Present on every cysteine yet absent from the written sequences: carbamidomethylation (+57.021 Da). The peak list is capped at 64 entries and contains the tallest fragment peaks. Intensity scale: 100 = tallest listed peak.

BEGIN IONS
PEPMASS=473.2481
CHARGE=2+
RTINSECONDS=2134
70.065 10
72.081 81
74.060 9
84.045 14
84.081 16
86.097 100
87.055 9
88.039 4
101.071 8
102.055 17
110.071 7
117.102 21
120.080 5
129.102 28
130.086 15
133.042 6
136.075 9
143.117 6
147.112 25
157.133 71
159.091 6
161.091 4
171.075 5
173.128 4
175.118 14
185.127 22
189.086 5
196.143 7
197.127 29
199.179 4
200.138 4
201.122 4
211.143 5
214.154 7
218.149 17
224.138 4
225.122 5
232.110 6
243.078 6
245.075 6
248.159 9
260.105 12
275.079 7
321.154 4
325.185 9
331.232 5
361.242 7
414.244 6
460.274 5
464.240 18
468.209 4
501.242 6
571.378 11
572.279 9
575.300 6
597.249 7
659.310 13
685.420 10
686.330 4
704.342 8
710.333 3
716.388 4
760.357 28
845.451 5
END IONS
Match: QLEDELAK (98%)
Mods: none | Formula: C40H68N10O16 | Calculated monoisotopic mass: 944.4815 Da | Precursor error: +0.2 ppm | Explained intensity: 40% | Bond coverage: 6 of 7 | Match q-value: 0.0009 | Precursor neutral mass: 944.482 Da | Stretches of unproven order: Q1-L2
Peak assignments:
ion	m/z
imm. L/I	86.097
y1-H2O	129.102
y1	147.112
precursor-H2O^2	464.240
imm. E	102.055
y2	218.149
imm. K-NH3	84.081
y1-NH3	130.086
imm. E-H2O	84.045
y6	704.342
a1	101.071
a2	214.154
b5-H2O	597.249
y5	575.300
b2-NH3	225.122
y4	460.274
y3	331.232
y6-H2O	686.330
y2-H2O	200.138
b4-H2O	468.209
b2-H2O	224.138
imm. D	88.039
y2-NH3	201.122
b6-H2O	710.333
Further peaks fit a co-eluting peptide: VCNPIITK, 2+, precursor 472.77. Ions: y2 248.159, b2 260.105, y3 361.242, y5 571.378, y6 685.420, y7 845.451

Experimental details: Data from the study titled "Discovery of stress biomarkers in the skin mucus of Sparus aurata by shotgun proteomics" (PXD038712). The sample was sourced from Sparus aurata. The sample: material: skin mucus; treatment: hypoxia. Enzyme: trypsin. Which instrument? Q Exactive.